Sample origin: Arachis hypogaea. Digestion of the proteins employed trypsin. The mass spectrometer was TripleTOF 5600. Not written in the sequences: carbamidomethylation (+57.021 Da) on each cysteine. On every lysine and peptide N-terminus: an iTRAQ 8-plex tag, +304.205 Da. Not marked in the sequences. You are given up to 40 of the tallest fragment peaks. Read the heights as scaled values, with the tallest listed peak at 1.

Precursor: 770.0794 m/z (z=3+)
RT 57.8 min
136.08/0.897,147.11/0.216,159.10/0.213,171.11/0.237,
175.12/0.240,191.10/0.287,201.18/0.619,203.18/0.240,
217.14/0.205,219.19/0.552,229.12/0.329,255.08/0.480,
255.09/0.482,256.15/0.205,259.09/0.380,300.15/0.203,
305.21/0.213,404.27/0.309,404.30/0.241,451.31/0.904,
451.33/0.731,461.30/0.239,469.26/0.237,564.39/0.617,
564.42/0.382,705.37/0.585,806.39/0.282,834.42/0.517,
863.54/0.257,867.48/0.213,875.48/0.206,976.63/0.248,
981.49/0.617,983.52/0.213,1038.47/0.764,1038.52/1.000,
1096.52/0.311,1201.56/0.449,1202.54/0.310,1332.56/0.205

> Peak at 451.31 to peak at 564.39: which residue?
Gap of 113.08 observed, consistent with residue mass 113.08 for leucine or isoleucine (L/I).

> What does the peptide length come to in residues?
15 residues long.

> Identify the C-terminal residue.
Residue: lysine (K).

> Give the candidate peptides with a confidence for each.
#1 VGEDEFGYMLADILK [0.99]

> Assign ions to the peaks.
[(1038.52, "b7"), (451.31, "y1"), (564.39, "y2"), (981.49, "b6"), (705.37, "b4"), (834.42, "b5"), (1201.56, "b8"), (863.54, "y5"), (976.63, "y6"), (461.30, "b2"), (305.21, "whole tag"), (300.15, "LAD internal")]

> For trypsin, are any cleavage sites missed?
No, none.

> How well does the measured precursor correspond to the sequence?
Calc. m/z 770.0833, error -5.1 ppm.